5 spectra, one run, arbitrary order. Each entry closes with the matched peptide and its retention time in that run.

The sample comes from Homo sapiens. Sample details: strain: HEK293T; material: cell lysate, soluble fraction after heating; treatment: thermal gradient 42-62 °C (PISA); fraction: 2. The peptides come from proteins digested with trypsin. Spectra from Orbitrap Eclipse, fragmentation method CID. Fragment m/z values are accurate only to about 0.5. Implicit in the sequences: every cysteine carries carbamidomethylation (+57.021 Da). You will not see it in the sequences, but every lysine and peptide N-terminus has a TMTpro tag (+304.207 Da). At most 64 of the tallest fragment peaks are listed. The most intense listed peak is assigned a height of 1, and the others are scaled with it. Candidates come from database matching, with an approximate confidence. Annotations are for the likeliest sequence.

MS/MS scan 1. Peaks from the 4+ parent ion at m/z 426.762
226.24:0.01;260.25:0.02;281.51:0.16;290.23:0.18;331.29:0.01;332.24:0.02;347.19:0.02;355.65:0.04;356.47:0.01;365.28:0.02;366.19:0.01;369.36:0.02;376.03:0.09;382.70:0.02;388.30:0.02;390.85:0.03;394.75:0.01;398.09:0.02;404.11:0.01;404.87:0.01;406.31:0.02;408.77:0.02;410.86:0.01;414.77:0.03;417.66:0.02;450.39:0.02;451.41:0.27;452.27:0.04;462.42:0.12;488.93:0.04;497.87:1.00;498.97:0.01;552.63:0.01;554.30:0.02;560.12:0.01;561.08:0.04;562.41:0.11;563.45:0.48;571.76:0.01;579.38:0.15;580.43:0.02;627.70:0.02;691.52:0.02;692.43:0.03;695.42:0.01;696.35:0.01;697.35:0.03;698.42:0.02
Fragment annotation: 290.23 y2++, 355.65 y3++, 369.36 b1++, 451.41 y1, 452.27 y1 isotope, 462.42 b3++, 488.93 b4-H2O++, 497.87 b4++, 562.41 y2-NH3, 563.45 b5++, 579.38 y2, 580.43 y2 isotope, 692.43 y3-H2O
Suggested sequence: KGEAMQK
Confidence: 99%
RT (min): 22.4

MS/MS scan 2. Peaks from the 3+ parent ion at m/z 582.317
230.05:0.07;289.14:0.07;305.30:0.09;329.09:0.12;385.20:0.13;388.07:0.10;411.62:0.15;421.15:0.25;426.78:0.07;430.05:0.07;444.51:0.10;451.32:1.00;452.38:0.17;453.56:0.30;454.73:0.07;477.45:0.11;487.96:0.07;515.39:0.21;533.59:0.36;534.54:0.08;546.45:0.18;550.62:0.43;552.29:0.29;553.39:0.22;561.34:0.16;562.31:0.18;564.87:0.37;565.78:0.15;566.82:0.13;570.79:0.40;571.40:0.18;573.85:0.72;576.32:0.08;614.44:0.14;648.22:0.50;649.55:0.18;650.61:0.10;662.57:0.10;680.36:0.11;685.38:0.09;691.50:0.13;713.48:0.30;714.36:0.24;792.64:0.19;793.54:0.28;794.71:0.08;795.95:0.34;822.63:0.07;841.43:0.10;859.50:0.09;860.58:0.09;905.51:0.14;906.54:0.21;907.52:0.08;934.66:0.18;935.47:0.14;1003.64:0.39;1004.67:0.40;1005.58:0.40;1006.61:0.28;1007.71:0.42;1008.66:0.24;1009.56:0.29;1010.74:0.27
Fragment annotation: 451.32 y1, 452.38 y1 isotope, 453.56 b6++, 477.45 y5++, 533.59 b7++, 552.29 y2, 562.31 b3, 576.32 prec-H2O+++, 648.22 b9++, 680.36 y3, 685.38 y9++, 691.50 b4, 822.63 y4-H2O, 905.51 b6
Suggested sequence: AADETLCQTK
Confidence: 99%
RT (min): 33.4

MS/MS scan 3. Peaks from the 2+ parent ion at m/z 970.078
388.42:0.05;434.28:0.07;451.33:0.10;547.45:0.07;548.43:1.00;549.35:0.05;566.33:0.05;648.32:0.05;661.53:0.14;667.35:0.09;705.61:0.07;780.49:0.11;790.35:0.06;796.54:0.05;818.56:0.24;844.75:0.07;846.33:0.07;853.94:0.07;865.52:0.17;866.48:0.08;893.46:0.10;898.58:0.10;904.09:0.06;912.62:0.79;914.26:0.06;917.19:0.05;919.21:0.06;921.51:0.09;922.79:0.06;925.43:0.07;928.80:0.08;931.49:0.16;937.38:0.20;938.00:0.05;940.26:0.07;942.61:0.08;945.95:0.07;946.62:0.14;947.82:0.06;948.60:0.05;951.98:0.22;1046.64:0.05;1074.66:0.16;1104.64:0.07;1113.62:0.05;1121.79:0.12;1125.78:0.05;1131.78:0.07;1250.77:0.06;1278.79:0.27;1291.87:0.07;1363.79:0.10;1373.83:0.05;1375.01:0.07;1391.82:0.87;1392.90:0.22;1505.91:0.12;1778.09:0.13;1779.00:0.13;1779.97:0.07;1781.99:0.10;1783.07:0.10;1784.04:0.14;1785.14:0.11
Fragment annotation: 434.28 b1, 451.33 y1, 547.45 b2, 548.43 y2, 549.35 y2 isotope, 648.32 b3, 661.53 y3, 705.61 b4, 818.56 b5, 865.52 y5, 866.48 y5 isotope, 946.62 b6, 947.82 b6 isotope, 1046.64 a7, 1074.66 b7, 1104.64 y7-NH3, 1113.62 b8-H2O, 1121.79 y7, 1131.78 b8, 1250.77 a9, 1278.79 b9, 1291.87 y9, 1373.83 b10-H2O, 1391.82 b10, 1392.90 y10, 1505.91 y11
Suggested sequence: ELTGIQQGFLPK
Confidence: 99%
RT (min): 108.6

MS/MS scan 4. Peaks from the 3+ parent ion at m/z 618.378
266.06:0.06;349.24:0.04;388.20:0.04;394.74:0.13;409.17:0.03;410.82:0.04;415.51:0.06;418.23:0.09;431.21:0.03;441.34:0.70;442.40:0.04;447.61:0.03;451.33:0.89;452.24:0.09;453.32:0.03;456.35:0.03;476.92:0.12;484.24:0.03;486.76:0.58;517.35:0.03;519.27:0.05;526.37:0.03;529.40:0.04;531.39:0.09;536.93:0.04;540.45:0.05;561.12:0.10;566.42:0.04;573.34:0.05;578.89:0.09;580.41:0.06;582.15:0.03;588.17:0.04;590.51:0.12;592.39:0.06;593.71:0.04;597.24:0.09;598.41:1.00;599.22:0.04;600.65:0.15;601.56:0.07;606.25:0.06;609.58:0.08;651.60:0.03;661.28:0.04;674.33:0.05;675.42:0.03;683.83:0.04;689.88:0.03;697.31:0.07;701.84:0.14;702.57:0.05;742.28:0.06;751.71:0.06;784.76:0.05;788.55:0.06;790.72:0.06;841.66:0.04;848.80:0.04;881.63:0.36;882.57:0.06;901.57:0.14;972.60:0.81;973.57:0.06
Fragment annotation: 394.74 b4++, 418.23 b1, 441.34 y5++, 451.33 y1, 452.24 y1 isotope, 476.92 y6++, 486.76 b6++, 578.89 b8++, 580.41 y2-H2O, 598.41 y2, 599.22 y2 isotope, 701.84 b10++, 788.55 b4, 881.63 y5, 882.57 y5 isotope, 901.57 b5, 972.60 b6, 973.57 b6 isotope
Suggested sequence: IPCLLAPSVFK
Confidence: 99%
RT (min): 158.8

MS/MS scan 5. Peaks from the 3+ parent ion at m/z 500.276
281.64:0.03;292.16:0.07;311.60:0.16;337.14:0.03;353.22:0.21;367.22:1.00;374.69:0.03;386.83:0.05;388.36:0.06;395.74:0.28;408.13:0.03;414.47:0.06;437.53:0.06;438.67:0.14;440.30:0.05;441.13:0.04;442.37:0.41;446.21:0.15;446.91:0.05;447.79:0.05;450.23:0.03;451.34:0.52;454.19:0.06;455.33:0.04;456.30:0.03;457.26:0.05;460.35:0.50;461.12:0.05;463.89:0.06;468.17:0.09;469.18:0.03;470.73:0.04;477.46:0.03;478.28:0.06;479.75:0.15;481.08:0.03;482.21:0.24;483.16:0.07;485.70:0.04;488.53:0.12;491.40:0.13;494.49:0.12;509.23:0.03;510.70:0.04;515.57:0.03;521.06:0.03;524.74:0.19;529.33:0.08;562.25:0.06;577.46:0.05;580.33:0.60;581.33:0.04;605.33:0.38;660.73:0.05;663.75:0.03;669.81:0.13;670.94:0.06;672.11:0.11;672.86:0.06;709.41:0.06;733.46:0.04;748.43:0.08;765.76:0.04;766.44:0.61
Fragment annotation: 367.22 b3++, 395.74 b4++, 442.37 b1, 447.79 y5++, 451.34 y1, 460.35 b5++, 494.49 prec-H2O+++, 524.74 b6++, 529.33 y6++, 580.33 y2, 581.33 y2 isotope, 605.33 b2, 709.41 y3, 733.46 b3, 748.43 y4-H2O, 766.44 y4
Suggested sequence: HYQGEEK
Confidence: 99%
RT (min): 9.5